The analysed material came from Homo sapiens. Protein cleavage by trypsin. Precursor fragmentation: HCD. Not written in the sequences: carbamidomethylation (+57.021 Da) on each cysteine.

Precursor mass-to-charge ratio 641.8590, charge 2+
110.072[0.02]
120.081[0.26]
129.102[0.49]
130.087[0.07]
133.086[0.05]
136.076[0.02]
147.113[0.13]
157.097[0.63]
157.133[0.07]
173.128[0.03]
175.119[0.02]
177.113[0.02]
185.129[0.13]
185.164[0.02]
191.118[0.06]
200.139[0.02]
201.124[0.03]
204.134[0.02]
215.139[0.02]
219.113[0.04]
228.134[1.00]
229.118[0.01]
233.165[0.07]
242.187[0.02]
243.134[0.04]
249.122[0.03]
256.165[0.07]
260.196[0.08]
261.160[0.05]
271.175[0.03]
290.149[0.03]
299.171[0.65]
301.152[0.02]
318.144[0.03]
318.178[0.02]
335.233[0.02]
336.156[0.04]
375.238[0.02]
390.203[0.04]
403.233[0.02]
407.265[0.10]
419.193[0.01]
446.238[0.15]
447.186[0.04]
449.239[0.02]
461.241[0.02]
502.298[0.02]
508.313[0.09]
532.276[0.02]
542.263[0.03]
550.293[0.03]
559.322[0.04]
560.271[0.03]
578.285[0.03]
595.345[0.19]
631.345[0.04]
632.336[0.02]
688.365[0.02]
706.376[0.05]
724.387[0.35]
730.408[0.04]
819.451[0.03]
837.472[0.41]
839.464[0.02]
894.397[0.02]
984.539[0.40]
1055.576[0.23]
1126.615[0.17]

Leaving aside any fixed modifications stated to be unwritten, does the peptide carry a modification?
Yes; carbamylation on the N-terminus.

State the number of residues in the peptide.
Peptide length = 11 residues.

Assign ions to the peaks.
228.134 b_2
299.171 b_3
157.097 b_1
129.102 a_1
837.472 y_7
984.539 y_8
724.387 y_6
120.081 imm F
1055.576 y_9
595.345 y_5
1126.615 y_10
446.238 b_4
147.113 y_1
407.265 y_3
508.313 y_4
260.196 y_2
233.165 internal FL-CO
130.087 y_1-NH3
191.118 internal AF-CO
261.160 internal FL
706.376 y_6-H2O
219.113 internal AF
243.134 internal LE
559.322 b_5
390.203 internal FLE
336.156 internal STF
249.122 internal TF
290.149 internal AAF
318.144 internal STF-H2O
271.175 a_3
200.139 a_2
403.233 internal AAFL
449.239 internal STFL
688.365 b_6
461.241 internal AFLE
215.139 internal LE-CO
242.187 y_2-H2O

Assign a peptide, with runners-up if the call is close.
[Carbamyl]-LAAFLESTFLK (prob. 99%)

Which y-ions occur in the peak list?
y1, y2, y3, y4, y5, y6, y7, y8, y9 and y10.